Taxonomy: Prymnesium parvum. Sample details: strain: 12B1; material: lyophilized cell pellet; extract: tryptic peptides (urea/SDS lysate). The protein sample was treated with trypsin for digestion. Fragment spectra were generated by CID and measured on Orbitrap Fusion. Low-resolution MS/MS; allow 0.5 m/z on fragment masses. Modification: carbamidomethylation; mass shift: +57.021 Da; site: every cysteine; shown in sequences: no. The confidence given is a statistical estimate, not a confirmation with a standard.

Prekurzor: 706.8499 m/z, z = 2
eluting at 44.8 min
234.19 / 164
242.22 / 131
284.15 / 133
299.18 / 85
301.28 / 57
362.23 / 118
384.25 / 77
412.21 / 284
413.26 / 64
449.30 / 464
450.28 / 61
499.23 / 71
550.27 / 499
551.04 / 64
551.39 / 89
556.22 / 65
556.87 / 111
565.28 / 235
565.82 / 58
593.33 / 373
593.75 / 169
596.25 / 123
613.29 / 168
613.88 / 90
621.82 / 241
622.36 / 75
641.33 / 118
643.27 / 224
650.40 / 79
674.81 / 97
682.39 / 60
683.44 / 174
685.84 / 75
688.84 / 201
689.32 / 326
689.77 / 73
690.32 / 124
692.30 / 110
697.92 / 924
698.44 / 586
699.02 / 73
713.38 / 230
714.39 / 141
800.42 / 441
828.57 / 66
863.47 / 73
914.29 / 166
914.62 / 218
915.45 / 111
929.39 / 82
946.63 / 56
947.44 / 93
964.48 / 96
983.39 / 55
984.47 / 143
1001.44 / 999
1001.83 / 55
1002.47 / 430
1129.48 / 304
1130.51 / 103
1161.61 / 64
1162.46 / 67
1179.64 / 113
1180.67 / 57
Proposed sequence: LGLQSNSYTSQSK (prob. 99%)
Modifications: none; Formula: C59H97N17O23; Error: -6.4 ppm; Bond coverage: 11 of 12; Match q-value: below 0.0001; Source protein: AAA+ ATPase domain-containing protein (AB1Y20_014482, A0AB34IG02); Residues: 145-157; Neutral mass: 1411.685 Da
Assignments:
234.19 → y2
284.15 → b3
362.23 → y3
384.25 → a4
412.21 → b4
413.26 → b4 M+1
449.30 → y4
450.28 → y4 M+1
499.23 → b5
550.27 → y5
556.22 → y10-H2O^2+
565.28 → y10^2+
596.25 → b6-NH3
613.29 → b6
621.82 → y11^2+
641.33 → y12-H2O^2+
650.40 → y12^2+
682.39 → b7-H2O
697.92 → prec-H2O^2+
713.38 → y6
800.42 → y7
863.47 → b8
914.29 → y8
947.44 → b9-NH3
964.48 → b9
983.39 → y9-H2O
984.47 → y9-NH3
1001.44 → y9
1129.48 → y10
1130.51 → y10 M+1
1161.61 → b11-H2O
1162.46 → b11-NH3
1179.64 → b11
1180.67 → b11 M+1